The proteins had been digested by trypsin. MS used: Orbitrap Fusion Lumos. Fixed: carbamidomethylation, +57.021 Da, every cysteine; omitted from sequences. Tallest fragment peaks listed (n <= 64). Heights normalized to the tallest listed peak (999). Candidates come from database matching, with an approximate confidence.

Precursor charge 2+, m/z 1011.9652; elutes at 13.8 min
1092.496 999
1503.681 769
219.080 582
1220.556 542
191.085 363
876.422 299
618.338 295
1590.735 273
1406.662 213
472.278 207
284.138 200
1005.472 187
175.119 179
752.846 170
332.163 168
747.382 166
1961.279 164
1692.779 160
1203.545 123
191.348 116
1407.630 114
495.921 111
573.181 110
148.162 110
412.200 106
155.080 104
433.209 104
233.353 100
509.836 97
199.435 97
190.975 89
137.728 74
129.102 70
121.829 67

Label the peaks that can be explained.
{"175.119": "y1", "191.085": "a2", "219.080": "b2", "284.138": "int. PW", "332.163": "b3", "412.200": "int. PWQ", "433.209": "b4", "618.338": "y5", "747.382": "y6", "876.422": "y7", "1005.472": "y8", "1092.496": "y9", "1203.545": "y10-NH3", "1220.556": "y10", "1503.681": "y12", "1590.735": "y13"}

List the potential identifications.
SMLTSPWQSEEEGSWLR
Match probability: 0.99
Alternatives: nothing close

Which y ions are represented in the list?
y1, y5, y6, y7, y8, y9, y10, y12 and y13.

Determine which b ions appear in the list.
b2, b3 and b4.